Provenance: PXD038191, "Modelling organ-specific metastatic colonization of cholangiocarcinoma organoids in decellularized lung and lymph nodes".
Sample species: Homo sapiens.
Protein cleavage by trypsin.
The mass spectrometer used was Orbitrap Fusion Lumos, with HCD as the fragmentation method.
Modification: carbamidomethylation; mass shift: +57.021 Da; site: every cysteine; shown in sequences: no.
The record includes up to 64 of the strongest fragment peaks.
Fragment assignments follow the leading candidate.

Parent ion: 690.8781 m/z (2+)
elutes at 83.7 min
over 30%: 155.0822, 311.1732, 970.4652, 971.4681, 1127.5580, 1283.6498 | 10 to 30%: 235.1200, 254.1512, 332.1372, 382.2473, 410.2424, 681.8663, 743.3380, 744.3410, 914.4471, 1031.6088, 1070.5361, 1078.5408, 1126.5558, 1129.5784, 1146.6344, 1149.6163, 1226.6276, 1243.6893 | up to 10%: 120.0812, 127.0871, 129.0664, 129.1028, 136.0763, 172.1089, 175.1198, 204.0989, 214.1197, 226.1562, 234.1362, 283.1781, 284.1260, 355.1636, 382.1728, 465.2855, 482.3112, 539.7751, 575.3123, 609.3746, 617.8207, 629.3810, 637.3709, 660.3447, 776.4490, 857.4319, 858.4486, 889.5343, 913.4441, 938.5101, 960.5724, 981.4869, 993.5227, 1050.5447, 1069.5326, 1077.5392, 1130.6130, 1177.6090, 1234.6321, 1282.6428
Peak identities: prec-H2O²⁺ at 681.8663, y11 at 1243.6893, b2 at 235.1200, y9 at 1031.6088, y10 at 1146.6344, b3-H2O at 332.1372, y6 at 776.4490, y4 at 482.3112, y7 at 889.5343, y4-NH3 at 465.2855, y5 at 629.3810, y1 at 175.1198, y8 at 960.5724, imm(F) at 120.0812
Best hit: HPDAALFFPPLR [99%]
Modifications: none | Precursor error: +4.8 ppm | Intensity explained: 17% | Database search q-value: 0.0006 | From protein: Matrix metalloproteinase-28 (MMP28, Q9H239) | Residues: 417-428 | Neutral mass: 1379.742 Da